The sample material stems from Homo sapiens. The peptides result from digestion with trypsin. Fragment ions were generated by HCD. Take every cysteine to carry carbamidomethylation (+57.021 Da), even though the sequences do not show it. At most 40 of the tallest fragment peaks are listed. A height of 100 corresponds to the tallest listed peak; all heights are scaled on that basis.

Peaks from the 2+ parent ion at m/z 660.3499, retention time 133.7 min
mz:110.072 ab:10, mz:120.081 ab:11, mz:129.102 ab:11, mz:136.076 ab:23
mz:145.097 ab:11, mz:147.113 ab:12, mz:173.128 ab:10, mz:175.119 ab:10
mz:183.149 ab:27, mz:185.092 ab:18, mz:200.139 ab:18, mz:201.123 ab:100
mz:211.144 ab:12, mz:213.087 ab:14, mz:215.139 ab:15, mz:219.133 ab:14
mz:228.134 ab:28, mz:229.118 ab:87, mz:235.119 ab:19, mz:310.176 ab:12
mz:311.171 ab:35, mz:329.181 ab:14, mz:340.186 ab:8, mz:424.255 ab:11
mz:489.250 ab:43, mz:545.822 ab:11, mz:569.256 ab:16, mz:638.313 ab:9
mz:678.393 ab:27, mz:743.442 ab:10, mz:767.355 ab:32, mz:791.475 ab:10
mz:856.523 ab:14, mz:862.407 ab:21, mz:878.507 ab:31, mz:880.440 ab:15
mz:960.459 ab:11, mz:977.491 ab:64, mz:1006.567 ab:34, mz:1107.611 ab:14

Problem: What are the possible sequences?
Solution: DPTGASIALFTAR
Est. probability: 0.99

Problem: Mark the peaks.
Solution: 120.081 -> imm F, 175.119 -> y1+, 185.092 -> a2+, 213.087 -> b2+, 678.393 -> y6+, 791.475 -> y7+, 878.507 -> y8+, 1006.567 -> y10+, 1107.611 -> y11+

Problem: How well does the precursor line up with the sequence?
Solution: Error in ppm: -2.2 (calculated m/z 660.3513).

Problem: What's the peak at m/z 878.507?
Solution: The ion y8+ accounts for m/z 878.507: the last 8 residues (SIALFTAR), charge 1+.

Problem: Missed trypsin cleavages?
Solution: Count: 0.